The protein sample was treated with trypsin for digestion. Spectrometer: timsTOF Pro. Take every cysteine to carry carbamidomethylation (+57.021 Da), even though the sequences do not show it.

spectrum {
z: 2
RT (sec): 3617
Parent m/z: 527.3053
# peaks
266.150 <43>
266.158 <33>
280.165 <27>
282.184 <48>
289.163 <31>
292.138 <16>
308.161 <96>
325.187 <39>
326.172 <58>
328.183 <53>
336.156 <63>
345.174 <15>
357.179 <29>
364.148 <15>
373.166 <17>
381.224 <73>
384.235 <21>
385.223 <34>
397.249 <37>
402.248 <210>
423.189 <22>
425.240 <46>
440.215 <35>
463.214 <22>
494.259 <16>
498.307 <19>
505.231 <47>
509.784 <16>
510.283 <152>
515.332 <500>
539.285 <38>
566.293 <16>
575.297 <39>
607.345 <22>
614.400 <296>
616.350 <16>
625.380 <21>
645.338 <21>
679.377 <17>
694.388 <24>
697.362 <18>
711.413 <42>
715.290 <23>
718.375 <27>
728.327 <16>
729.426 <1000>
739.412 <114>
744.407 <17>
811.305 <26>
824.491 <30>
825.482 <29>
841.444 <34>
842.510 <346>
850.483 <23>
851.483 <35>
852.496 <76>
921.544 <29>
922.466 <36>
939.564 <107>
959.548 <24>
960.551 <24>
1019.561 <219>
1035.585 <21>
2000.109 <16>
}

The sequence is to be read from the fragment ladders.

The neutral mass is 1052.596 Da for the 2+ precursor at m/z 527.3053.

y series, C-terminal residue first, counted from water plus a proton (19.018):
y2 289.163: +270.145 = a gap that could be N + R
y3 402.248: +113.085 = L/I
y4 515.332: +113.084 = L/I
y5 614.400: +99.068 = V
y6 729.426: +115.026 = D
y7 842.510: +113.084 = L/I
y8 939.564: +97.054 = P
MH+ minus the last y ion: 114.04 = N

b series from the N-terminal end, starting value H+ (1.007):
b 325.187: +324.180 = a gap that this step does not resolve
b 440.215: +115.028 = D
b 539.285: +99.070 = V

From these steps alone: NPLDVLL<270.145>. L = Leu or Ile.

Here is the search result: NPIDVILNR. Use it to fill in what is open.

NR accounts for the 270.145 gap (calc. 270.144).
Calculated mass 1052.598 Da; observed 1052.596 Da.

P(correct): 99%
Explained peaks:
289.163 → y_2+
402.248 → y_3+
515.332 → y_4+
614.400 → y_5+
729.426 → y_6+
842.510 → y_7+
939.564 → y_8+
325.187 → b_3+
440.215 → b_4+
539.285 → b_5+
384.235 → y_3-H2O+
385.223 → y_3-NH3+
498.307 → y_4-NH3+
711.413 → y_6-H2O+
825.482 → y_7-NH3+
308.161 → b_3-NH3+
423.189 → b_4-NH3+
326.172 → int PID
425.240 → int PIDV